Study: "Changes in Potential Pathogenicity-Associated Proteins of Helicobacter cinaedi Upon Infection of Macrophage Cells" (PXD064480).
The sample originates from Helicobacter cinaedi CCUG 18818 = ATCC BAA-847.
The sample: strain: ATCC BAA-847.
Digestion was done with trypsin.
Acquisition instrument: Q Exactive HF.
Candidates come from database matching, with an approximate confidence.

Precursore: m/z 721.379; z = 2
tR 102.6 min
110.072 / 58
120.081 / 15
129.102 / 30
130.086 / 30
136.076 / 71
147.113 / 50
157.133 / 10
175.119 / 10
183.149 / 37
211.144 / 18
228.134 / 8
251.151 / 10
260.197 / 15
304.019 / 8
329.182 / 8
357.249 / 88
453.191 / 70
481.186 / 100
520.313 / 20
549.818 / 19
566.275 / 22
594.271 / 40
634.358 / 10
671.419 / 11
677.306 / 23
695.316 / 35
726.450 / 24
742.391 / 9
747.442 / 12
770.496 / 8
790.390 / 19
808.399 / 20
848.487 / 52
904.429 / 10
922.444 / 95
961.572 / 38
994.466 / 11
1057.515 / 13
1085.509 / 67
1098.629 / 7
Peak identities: 147.11 -> y(1) +K, 260.20 -> y(2) +I, 357.25 -> y(3) +P, 520.31 -> y(4) +Y, 634.36 -> y(5) +N, 747.44 -> y(6) +L, 848.49 -> y(7) +T, 961.57 -> y(8) +L, 1098.63 -> y(9) +H, 549.82 -> y(9)++, 481.19 -> b(4), 594.27 -> b(5) +L, 695.32 -> b(6) +T, 808.40 -> b(7) +L, 922.44 -> b(8) +N, 1085.51 -> b(9) +Y, 129.10 -> y(1)-H2O, 130.09 -> y(1)-NH3, 677.31 -> b(6)-H2O, 790.39 -> b(7)-H2O, 904.43 -> b(8)-H2O, 453.19 -> a(4), 566.28 -> a(5), 1057.52 -> a(9), 183.15 -> int PI-CO, 211.14 -> int PI, 228.13 -> int LN, 251.15 -> int HL, 329.18 -> int TLN, 110.07 -> Imm-H, 136.08 -> Imm-Y
Best match: [-17.0265]-QTMHLTLNYPIK - confident
Modifications: cyclisation to pyroglutamate on the N-terminus | Share of listed intensity explained: 91% | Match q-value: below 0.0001 | Precursor neutral mass: 1440.743 Da